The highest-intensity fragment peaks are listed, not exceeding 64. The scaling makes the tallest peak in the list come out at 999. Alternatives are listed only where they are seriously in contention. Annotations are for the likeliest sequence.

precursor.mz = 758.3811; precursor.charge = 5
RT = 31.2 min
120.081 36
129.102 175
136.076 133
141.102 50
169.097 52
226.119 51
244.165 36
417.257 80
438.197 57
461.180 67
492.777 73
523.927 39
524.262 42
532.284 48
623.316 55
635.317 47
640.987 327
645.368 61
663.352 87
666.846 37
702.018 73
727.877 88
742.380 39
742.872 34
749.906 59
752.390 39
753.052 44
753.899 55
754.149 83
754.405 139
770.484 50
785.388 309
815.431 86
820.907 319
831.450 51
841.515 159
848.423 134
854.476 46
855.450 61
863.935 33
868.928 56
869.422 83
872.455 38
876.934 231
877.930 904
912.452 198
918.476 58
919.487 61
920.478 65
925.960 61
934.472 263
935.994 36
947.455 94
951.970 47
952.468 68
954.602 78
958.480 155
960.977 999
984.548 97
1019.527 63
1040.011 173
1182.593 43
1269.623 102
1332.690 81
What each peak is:
mz,ion
417.257,y3 +NRK
532.284,y4 +D
645.368,y5 +L
831.450,y6 +W
918.476,y7 +S
1019.527,y8 +T
1182.593,y9 +Y
1269.623,y10 +S
635.317,y10++
742.380,y12++ +TI
848.423,y14++ +PD
876.934,y15++ +G
912.452,y16++ +A
960.977,y17++ +P
640.987,y17+++
461.180,b4
663.352,b12++
727.877,b13++ +E
785.388,b14++ +D
523.927,b14+++
820.907,b15++ +A
877.930,b16++ +N
934.472,b17++ +L
623.316,b17+++
129.102,y1-H2O
951.970,y17-H2O++
952.468,y17-NH3++
868.928,b16-H2O++
925.960,b17-NH3++
141.102,int. PA-CO
169.097,int. PA
226.119,int. PAG
438.197,int. PAGPD
136.076,Y immonium
524.262,b14+++ 13C
919.487,y7 13C
Best hit: CKNDKRPEILGAEDANLPAGPDTISYTSWLDNRK - confident, 99%
Mods: none
Chemical formula: C163H259N47O55S
Mass error: +1.5 ppm
Intensity explained: 73%
Backbone bonds with an ion: 19 of 33
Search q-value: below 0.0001
From protein: Prepilin-type N-terminal cleavage/methylation domain-containing protein (Amuc_0563, B2UPC3)
Position in protein: 120-153
Taxon: Akkermansia muciniphila
Observed mass: 3786.869 Da

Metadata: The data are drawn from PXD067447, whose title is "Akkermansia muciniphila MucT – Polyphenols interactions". Taxon: Akkermansia muciniphila ATCC BAA-835. Conditions of this sample: strain: MucT (ATCC BAA-835); material: cells; medium: basal medium; treatment: vehicle control; time: 21 h. Proteolysis: trypsin. Spectra were acquired by HCD fragmentation; the instrument was Orbitrap Exploris 480.